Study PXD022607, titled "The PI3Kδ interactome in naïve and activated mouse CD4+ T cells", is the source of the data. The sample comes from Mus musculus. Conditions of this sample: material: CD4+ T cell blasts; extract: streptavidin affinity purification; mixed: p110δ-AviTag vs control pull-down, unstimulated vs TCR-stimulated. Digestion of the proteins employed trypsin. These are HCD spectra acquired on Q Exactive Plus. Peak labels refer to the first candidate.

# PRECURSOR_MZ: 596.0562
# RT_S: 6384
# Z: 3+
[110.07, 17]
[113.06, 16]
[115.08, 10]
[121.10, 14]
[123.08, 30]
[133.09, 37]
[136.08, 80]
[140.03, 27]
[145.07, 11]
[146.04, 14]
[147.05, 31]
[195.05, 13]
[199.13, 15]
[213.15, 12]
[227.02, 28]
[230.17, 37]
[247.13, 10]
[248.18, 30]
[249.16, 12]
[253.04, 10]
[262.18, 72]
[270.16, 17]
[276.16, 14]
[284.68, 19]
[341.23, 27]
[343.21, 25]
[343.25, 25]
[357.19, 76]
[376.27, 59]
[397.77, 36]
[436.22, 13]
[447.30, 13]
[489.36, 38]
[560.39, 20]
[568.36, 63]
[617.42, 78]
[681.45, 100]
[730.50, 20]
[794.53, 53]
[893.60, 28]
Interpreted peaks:
y1 +K[+229.1629]: 376.27
y2 +L: 489.36
y3 +A: 560.39
y4 +G: 617.42
y5 +L: 730.50
b1 +[+229.1629]-L: 343.25
b3 +PQ: 568.36
b4 +I: 681.45
b5 +L: 794.53
b6 +V: 893.60
immonium Y: 136.08
intact tag: 230.17
Candidate peptides:
  [+229.1629]-LPQILVYLGALK[+229.1629] [firm]
Modified residues: a TMT 6/10/11-plex tag on the N-terminus and a TMT 6/10/11-plex tag on K12 | Formula: C81[13C]8H150N16[15N]2O19 | Calculated monoisotopic mass: 1785.1534 Da | Error: -3.7 ppm | Explained intensity: 48% | Backbone bonds with an ion: 10 of 11 | Protein match: Queuosine 5'-phosphate N-glycosylase/hydrolase (QNG1, G3X8U3) | Residues: 240-251 | Observed mass: 1785.147 Da